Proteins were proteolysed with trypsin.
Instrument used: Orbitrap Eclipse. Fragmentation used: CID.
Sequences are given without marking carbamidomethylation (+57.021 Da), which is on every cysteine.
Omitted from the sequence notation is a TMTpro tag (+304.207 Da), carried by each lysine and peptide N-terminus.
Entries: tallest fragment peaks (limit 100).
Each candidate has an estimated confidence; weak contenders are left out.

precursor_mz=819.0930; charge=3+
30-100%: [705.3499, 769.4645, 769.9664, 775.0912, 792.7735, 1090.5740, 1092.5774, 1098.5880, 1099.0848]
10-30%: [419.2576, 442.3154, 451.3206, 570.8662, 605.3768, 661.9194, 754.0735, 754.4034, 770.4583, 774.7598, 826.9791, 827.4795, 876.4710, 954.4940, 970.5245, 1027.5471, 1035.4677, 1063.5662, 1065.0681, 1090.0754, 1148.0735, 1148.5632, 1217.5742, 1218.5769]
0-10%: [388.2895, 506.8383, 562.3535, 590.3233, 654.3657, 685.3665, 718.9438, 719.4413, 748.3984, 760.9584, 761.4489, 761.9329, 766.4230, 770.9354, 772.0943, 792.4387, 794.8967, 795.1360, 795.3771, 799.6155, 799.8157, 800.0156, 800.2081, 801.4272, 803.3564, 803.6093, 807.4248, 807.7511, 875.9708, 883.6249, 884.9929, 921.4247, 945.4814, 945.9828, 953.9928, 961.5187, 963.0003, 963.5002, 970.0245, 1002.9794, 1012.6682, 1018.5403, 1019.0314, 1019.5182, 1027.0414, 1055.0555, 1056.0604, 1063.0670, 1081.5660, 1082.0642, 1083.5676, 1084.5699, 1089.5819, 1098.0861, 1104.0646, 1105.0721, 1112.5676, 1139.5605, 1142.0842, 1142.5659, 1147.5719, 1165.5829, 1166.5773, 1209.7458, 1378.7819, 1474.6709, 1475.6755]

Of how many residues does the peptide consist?
Its length is 13 residues.

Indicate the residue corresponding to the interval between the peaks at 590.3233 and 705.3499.
Spacing 115.0266 -> aspartate (D), residue mass 115.0269.

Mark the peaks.
419.2576 [b1] | 442.3154 [y2 2+] | 451.3206 [y1] | 506.8383 [y3 2+] | 562.3535 [y4-NH3 2+] | 570.8662 [y4 2+] | 590.3233 [b3] | 605.3768 [y5-H3PO4 2+] | 654.3657 [y5 2+] | 661.9194 [y6-H3PO4 2+] | 705.3499 [b4] | 718.9438 [y7-H3PO4 2+] | 719.4413 [y7-H3PO4 2+ isotope] | 769.4645 [y8-H3PO4 2+] | 769.9664 [y8-H3PO4 2+ isotope] | 803.3564 [b5-NH3] | 826.9791 [y9-H3PO4 2+] | 875.9708 [y9 2+] | 876.4710 [y9 2+ isotope] | 883.6249 [y2] | 921.4247 [b6] | 953.9928 [b12-H3PO4 2+] | 970.0245 [y12-H3PO4 2+] | 1002.9794 [b12 2+] | 1012.6682 [y3] | 1035.4677 [b7] | 1209.7458 [y5-H3PO4] | 1217.5742 [b9-H3PO4] | 1218.5769 [b9-H3PO4 isotope] | 1474.6709 [b11-H3PO4] | 1475.6755 [b11-H3PO4 isotope]

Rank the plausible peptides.
NGNDDTNLS(ph)QEKK (prob. 99%)

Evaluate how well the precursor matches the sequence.
Using the theoretical m/z of 819.0931, one obtains an error of -0.1 ppm.